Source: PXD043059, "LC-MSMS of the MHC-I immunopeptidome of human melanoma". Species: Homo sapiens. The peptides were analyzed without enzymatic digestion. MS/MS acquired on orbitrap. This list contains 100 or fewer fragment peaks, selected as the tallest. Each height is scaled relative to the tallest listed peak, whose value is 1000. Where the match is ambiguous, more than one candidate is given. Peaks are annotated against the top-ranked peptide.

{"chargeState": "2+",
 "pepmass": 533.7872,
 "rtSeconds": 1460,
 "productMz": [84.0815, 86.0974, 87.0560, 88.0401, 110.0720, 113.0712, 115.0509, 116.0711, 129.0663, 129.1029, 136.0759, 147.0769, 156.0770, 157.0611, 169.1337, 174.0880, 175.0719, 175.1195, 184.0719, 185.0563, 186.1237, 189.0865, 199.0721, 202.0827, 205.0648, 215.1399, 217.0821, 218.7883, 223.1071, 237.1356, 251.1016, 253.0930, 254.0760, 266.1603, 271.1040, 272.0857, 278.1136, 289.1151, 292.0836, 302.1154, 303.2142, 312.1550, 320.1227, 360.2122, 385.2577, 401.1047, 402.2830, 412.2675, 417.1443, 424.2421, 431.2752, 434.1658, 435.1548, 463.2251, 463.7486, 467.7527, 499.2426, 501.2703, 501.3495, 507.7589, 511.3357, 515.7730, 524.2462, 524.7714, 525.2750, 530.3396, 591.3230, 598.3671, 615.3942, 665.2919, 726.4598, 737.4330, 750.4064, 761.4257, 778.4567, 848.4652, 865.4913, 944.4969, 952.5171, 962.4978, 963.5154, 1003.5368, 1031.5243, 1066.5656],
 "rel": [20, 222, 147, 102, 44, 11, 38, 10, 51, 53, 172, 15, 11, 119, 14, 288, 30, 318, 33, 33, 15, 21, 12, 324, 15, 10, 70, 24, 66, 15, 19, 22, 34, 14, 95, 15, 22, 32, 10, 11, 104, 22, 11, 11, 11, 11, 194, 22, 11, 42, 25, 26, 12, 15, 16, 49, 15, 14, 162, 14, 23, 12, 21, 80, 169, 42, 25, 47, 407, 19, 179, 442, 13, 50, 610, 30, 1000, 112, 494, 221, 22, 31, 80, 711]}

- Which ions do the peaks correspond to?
  84.0815 = immonium K-NH3; 87.0560 = a1+; 136.0759 = immonium Y; 147.0769 = internal SS-CO; 157.0611 = internal SS-H2O; 174.0880 = a2+; 175.0719 = internal SS; 175.1195 = y1+; 184.0719 = b2-H2O+; 185.0563 = b2-NH3+; 202.0827 = b2+; 223.1071 = internal SY-CO; 251.1016 = internal SY; 271.1040 = b3-H2O+; 272.0857 = b3-NH3+; 278.1136 = internal YN; 289.1151 = b3+; 303.2142 = y2+; 385.2577 = y3-NH3+; 402.2830 = y3+; 424.2421 = y7-H2O++; 434.1658 = b4-H2O+; 435.1548 = b4-NH3+; 501.3495 = y4+; 525.2750 = precursor-NH3++; 598.3671 = y5-NH3+; 615.3942 = y5+; 665.2919 = b6+; 761.4257 = y6-NH3+; 778.4567 = y6+; 848.4652 = y7-NH3+; 865.4913 = y7+; 952.5171 = y8+; 1066.5656 = precursor+

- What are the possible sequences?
  1. NSSYNVVKR (confidence 99%)

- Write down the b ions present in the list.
  b2, b3 and b6.

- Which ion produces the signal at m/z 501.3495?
  m/z 501.3495: y4+, the last 4 residues (VVKR), charge 1+.

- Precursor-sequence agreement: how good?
  The error is +2.9 ppm, given a calculated m/z of 533.7856.